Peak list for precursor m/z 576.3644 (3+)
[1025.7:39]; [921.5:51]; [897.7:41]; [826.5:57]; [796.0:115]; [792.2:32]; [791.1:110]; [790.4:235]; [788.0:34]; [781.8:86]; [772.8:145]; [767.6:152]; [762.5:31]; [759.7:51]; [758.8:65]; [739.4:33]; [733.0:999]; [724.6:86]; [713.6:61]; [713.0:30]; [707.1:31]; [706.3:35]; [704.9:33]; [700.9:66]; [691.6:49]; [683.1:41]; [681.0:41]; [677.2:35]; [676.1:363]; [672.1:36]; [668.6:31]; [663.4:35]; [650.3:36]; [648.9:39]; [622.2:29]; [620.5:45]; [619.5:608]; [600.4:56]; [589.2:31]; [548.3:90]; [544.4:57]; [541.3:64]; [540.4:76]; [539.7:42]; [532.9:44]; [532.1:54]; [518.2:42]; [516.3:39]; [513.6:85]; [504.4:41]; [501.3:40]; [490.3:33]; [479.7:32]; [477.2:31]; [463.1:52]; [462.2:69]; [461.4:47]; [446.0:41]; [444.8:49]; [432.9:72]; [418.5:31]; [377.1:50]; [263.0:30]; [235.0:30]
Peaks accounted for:
501.3: y4+
600.4: y5+
713.6: y6+
826.5: y7+
897.7: y8+
1025.7: y9+
513.6: y9++
619.5: y11++
676.1: y12++
733.0: y13++
790.4: y14++
263.0: b2+
377.1: b3+
490.3: b4+
589.2: b5+
Likeliest peptide: FS(fo)NLVLQALLVLLKK [0.80]; or (fo)-FSNLVLQALLVLLKK [0.05]
These differ only in where the modification sits.
Precursor neutral mass: 1726.071 Da

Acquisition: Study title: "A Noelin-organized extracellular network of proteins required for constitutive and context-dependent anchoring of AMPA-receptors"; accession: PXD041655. The study covers Mus musculus and Rattus norvegicus. Recorded for this sample: method: Orbitrap Elite, nanoLC-MS/MS, CID top-10, positive; genotype: Noelin-1/2/3 triple knockout; treatment: affinity purification with anti-GluA1-4 antibody mix. Proteins were cut into peptides with trypsin. Fragmentation method: CID. MS2 resolution: low (0.5 m/z tolerance).